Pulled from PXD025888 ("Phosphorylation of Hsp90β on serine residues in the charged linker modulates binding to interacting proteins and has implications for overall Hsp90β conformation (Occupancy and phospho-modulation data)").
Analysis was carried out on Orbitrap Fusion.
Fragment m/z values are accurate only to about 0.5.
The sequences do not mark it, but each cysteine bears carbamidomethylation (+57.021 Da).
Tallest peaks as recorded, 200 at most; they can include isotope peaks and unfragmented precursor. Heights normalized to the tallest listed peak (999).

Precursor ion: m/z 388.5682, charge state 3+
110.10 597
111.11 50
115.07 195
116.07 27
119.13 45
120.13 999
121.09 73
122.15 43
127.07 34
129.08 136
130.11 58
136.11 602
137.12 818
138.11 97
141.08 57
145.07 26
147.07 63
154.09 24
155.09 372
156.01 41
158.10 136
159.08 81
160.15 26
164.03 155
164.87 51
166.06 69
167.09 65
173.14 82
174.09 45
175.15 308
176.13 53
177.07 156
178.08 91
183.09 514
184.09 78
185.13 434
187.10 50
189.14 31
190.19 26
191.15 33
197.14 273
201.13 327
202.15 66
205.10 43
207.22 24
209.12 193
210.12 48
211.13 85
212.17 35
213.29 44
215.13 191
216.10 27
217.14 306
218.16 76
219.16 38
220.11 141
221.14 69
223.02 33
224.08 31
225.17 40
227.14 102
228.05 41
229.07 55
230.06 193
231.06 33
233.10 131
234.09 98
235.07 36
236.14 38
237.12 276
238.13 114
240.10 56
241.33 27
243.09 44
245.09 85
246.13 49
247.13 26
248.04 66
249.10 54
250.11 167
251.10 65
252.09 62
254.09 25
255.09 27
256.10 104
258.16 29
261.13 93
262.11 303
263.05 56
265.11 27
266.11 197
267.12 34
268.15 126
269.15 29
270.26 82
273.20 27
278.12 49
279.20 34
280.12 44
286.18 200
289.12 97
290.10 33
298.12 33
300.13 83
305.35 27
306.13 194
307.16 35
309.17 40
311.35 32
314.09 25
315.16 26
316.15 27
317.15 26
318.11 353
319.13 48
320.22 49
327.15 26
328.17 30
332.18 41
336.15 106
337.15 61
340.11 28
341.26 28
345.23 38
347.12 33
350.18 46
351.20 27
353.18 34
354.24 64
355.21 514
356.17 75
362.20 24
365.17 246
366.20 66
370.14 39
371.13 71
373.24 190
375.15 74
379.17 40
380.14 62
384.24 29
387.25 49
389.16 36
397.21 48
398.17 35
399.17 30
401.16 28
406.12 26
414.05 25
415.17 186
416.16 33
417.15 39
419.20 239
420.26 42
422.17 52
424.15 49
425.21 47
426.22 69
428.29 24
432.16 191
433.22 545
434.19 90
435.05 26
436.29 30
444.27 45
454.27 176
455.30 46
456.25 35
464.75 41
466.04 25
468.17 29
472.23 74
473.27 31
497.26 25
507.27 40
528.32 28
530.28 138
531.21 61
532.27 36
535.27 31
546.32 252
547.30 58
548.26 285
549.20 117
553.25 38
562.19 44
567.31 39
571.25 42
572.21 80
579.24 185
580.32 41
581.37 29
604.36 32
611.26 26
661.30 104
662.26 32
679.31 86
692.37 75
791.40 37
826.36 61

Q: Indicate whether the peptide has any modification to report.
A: Yes. To be listed: a heavy SILAC label on K1 and a heavy SILAC label on K9.

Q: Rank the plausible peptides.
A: K[Label:13C(6)15N(2)]VHVIFNYK[Label:13C(6)15N(2)]
Reliability: secure, 99%
Alternatives: none in contention

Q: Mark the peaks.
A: 110.10 = imm(H), 120.13 = imm(F), 136.11 = imm(Y), 137.12 = y1-H2O, 155.09 = y1, 236.14 = b2, 318.11 = y2, 355.21 = b3-H2O, 373.24 = b3, 432.16 = y3, 579.24 = y4, 580.32 = y4 isotope, 692.37 = y5